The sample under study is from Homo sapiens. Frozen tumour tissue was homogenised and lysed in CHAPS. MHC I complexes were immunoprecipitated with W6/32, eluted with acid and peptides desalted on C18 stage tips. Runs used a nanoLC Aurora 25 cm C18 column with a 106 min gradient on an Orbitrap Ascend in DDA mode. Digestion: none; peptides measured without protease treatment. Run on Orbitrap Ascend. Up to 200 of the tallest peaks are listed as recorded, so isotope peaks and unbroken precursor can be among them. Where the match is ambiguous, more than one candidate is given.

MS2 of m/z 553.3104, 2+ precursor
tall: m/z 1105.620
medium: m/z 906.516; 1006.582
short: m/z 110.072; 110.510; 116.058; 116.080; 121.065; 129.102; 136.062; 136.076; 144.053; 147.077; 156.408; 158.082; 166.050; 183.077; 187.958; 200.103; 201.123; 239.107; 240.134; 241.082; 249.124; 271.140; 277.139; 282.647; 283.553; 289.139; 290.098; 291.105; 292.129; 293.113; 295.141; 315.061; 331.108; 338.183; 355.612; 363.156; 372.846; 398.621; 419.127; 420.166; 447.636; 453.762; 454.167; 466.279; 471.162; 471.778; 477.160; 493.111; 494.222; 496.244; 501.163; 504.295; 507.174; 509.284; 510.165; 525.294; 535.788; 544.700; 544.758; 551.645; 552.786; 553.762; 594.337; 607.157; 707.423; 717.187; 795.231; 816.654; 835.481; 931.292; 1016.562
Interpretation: AQAQLQKRY
How sure: confident, 99%
Modifications: none
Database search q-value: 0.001
Protein match: Coiled-coil domain-containing protein 50 (CCDC50, Q8IVM0)
Position in protein: 69-77
Species: Homo sapiens
Measured neutral mass: 1104.606 Da
Assignments:
precursor: 1105.620
y7: 906.516
y5: 707.423
b2: 200.103
Imm-Y: 136.076
y7²⁺: 453.762
y6: 835.481
y4: 594.337
b2-NH3: 183.077
y3: 466.279
b3: 271.140
y2: 338.183